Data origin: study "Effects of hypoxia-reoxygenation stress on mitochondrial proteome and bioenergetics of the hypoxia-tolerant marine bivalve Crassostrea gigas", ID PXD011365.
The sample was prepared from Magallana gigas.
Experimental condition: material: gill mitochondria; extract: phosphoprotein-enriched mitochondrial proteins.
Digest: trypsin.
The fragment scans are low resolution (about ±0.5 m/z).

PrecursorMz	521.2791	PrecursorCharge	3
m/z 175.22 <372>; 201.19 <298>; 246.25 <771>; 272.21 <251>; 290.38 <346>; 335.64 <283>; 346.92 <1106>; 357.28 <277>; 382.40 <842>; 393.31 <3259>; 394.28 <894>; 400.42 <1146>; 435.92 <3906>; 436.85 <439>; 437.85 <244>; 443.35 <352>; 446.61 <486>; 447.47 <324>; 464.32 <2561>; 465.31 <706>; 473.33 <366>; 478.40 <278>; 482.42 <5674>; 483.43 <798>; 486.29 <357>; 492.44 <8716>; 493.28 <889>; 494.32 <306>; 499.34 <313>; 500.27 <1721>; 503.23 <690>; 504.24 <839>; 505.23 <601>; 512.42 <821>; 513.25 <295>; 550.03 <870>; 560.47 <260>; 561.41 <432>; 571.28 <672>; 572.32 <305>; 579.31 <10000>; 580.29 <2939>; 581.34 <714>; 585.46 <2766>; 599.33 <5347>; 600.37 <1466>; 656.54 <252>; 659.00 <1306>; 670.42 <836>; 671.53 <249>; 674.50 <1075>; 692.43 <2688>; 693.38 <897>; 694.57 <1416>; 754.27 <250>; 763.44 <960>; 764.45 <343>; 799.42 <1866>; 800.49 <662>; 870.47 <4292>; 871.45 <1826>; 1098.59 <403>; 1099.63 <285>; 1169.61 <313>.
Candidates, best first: {"ITDLGVAEAIDAFAR": "very high, 99%"}
Modified residues: none
Formula: C69H112N18O23
Calculated mass: 1560.8148 Da
Bonds covered: 12 of 14
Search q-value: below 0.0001
Measured neutral mass: 1560.815 Da
Order not fixed by the main ion series: I1-T2, D3-L4
Assignments:
m/z 175.22 <372> "y1"; 201.19 <298> "unassigned"; 246.25 <771> "y2"; 272.21 <251> "unassigned"; 290.38 <346> "unassigned"; 335.64 <283> "b7^2+"; 346.92 <1106> "y6^2+"; 357.28 <277> "unassigned"; 382.40 <842> "y7^2+"; 393.31 <3259> "y3"; 394.28 <894> "y3 iso1"; 400.42 <1146> "b8^2+"; 435.92 <3906> "b9^2+"; 436.85 <439> "unassigned"; 437.85 <244> "unassigned"; 443.35 <352> "b4"; 446.61 <486> "unassigned"; 447.47 <324> "unassigned"; 464.32 <2561> "y4"; 465.31 <706> "y4 iso1"; 473.33 <366> "y9-H2O^2+"; 478.40 <278> "unassigned"; 482.42 <5674> "y9^2+"; 483.43 <798> "unassigned"; 486.29 <357> "unassigned"; 492.44 <8716> "b10^2+"; 493.28 <889> "unassigned"; 494.32 <306> "unassigned"; 499.34 <313> "unassigned"; 500.27 <1721> "b5"; 503.23 <690> "unassigned"; 504.24 <839> "unassigned"; 505.23 <601> "unassigned"; 512.42 <821> "unassigned"; 513.25 <295> "unassigned"; 550.03 <870> "b11^2+"; 560.47 <260> "y11^2+"; 561.41 <432> "unassigned"; 571.28 <672> "unassigned"; 572.32 <305> "unassigned"; 579.31 <10000> "y5"; 580.29 <2939> "y5 iso1"; 581.34 <714> "unassigned"; 585.46 <2766> "b12^2+"; 599.33 <5347> "b6"; 600.37 <1466> "b6 iso1"; 656.54 <252> "unassigned"; 659.00 <1306> "b13^2+"; 670.42 <836> "b7"; 671.53 <249> "b7 iso1"; 674.50 <1075> "y13^2+"; 692.43 <2688> "y6"; 693.38 <897> "y6 iso1"; 694.57 <1416> "b14^2+"; 754.27 <250> "unassigned"; 763.44 <960> "y7"; 764.45 <343> "y7 iso1"; 799.42 <1866> "b8"; 800.49 <662> "b8 iso1"; 870.47 <4292> "b9"; 871.45 <1826> "b9 iso1"; 1098.59 <403> "b11"; 1099.63 <285> "b11 iso1"; 1169.61 <313> "b12".